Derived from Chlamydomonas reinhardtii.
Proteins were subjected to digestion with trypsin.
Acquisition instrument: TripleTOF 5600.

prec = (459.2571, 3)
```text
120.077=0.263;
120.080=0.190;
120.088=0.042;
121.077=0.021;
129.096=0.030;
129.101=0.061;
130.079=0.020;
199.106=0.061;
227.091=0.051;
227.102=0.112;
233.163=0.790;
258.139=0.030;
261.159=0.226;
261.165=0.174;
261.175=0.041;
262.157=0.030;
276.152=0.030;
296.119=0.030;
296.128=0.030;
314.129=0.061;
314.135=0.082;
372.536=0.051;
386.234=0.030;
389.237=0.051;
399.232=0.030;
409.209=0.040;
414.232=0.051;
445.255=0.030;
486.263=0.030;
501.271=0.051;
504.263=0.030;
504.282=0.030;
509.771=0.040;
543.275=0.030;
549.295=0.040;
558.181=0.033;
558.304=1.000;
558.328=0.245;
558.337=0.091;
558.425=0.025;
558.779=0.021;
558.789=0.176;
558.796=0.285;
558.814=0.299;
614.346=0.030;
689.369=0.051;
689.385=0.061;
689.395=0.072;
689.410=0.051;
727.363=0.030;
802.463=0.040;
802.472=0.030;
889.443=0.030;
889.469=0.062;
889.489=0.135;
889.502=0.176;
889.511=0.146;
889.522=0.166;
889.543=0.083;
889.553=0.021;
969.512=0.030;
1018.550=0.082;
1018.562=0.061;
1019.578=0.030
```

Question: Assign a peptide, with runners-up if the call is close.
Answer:
1) FIPESIGKDIEK (99%)

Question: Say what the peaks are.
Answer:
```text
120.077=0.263 n/a;
120.080=0.190 immonium F;
120.088=0.042 n/a;
121.077=0.021 n/a;
129.096=0.030 n/a;
129.101=0.061 y1-H2O;
130.079=0.020 n/a;
199.106=0.061 int(PE-CO);
227.091=0.051 n/a;
227.102=0.112 int(PE);
233.163=0.790 a2;
258.139=0.030 n/a;
261.159=0.226 b2;
261.165=0.174 n/a;
261.175=0.041 n/a;
262.157=0.030 n/a;
276.152=0.030 y2;
296.119=0.030 n/a;
296.128=0.030 n/a;
314.129=0.061 n/a;
314.135=0.082 int(PES);
372.536=0.051 y10^3+;
386.234=0.030 n/a;
389.237=0.051 y3;
399.232=0.030 n/a;
409.209=0.040 n/a;
414.232=0.051 int(IGKD);
445.255=0.030 y8^2+;
486.263=0.030 y4-H2O;
501.271=0.051 n/a;
504.263=0.030 y4;
504.282=0.030 n/a;
509.771=0.040 y9^2+;
543.275=0.030 n/a;
549.295=0.040 y10-H2O^2+;
558.181=0.033 n/a;
558.304=1.000 y10^2+;
558.328=0.245 n/a;
558.337=0.091 n/a;
558.425=0.025 n/a;
558.779=0.021 n/a;
558.789=0.176 n/a;
558.796=0.285 n/a;
558.814=0.299 n/a;
614.346=0.030 y5-H2O;
689.369=0.051 n/a;
689.385=0.061 y6;
689.395=0.072 n/a;
689.410=0.051 n/a;
727.363=0.030 n/a;
802.463=0.040 y7;
802.472=0.030 n/a;
889.443=0.030 n/a;
889.469=0.062 n/a;
889.489=0.135 n/a;
889.502=0.176 y8;
889.511=0.146 n/a;
889.522=0.166 n/a;
889.543=0.083 n/a;
889.553=0.021 n/a;
969.512=0.030 b9-H2O;
1018.550=0.082 y9;
1018.562=0.061 n/a;
1019.578=0.030 n/a
```